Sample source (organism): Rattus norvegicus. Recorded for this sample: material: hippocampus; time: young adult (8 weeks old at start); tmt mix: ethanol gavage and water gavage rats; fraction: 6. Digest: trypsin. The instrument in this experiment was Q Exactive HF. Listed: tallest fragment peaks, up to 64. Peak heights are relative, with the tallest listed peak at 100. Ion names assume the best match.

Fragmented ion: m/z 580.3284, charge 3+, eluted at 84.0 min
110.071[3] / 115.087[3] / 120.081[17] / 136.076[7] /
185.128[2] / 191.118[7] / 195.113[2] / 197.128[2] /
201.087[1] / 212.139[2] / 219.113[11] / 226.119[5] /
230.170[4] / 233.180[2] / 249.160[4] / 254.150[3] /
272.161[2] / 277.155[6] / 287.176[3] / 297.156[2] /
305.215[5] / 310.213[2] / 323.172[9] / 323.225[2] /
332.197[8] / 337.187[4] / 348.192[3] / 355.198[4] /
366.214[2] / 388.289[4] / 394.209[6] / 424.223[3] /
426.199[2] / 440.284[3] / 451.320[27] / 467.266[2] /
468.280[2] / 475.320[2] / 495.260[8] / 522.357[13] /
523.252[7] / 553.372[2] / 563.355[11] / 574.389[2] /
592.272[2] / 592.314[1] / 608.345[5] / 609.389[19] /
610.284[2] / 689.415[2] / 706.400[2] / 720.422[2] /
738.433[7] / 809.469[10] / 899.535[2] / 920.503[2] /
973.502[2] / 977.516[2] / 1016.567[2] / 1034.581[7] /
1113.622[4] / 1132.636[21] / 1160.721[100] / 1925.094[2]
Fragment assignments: 451.320 y(1), 522.357 y(2), 609.389 y(3), 738.433 y(4), 809.469 y(5), 1034.581 y(7), 219.113 b(2), 332.197 b(3), 495.260 b(4), 608.345 b(5), 720.422 y(4)-H2O, 920.503 y(6)-NH3, 1016.567 y(7)-H2O, 1113.622 y(8)-H2O, 191.118 a(2), 467.266 a(4), 297.156 int PQA, 323.172 int PPQ, 348.192 int AIY, 394.209 int PPQA, 426.199 int PQAE, 523.252 int PPQAE, 610.284 int PPQAES, 120.081 immonium F, 136.076 immonium Y, 305.215 whole tag
Peptide matches:
1. FAIYLPPQAESAK(+304.21) [99%]
Calculated mass: 1737.9626 Da
Explained intensity: 47%
Cleavages seen: 10 of 12
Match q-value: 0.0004
Source protein: S-formylglutathione hydrolase (Esd, B0BNE5)
Position in protein: 32-44
Taxon: Rattus norvegicus
Observed mass: 1737.963 Da
Stretches of unproven order: F1-A2, P7-Q8